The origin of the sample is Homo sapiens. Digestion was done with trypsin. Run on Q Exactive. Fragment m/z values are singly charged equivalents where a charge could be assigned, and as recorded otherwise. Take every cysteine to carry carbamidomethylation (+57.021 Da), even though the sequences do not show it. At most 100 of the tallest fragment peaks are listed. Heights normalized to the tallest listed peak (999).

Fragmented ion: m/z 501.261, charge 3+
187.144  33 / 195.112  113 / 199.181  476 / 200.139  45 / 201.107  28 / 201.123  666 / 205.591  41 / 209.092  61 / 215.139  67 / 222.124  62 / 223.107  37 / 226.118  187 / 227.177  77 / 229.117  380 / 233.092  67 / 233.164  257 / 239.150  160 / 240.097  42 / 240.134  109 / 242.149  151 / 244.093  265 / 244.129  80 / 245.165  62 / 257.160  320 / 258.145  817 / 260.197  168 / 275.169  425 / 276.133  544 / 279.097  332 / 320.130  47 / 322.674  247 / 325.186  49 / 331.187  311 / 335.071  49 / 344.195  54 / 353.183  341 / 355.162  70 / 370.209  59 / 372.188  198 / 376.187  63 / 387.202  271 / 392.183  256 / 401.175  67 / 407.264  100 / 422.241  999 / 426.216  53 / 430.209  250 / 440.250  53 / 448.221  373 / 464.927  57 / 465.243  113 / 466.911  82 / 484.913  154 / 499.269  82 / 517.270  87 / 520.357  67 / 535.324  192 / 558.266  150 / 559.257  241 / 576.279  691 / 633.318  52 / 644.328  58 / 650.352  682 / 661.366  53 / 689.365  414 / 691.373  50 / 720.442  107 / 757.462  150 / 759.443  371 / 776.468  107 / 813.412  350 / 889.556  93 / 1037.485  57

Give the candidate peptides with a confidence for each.
GFKDQIYDIFQK - 99%

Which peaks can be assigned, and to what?
257.160 = y2-H2O, 258.145 = y2-NH3, 275.169 = y2, 372.188 = int(KDQ), 376.187 = int(DIF), 392.183 = int(IYD), 422.241 = y3, 430.209 = b4-H2O, 448.221 = b4, 535.324 = y4, 558.266 = b5-H2O, 559.257 = b5-NH3, 576.279 = b5, 633.318 = y5-NH3, 650.352 = y5, 661.366 = a6, 689.365 = b6, 813.412 = y6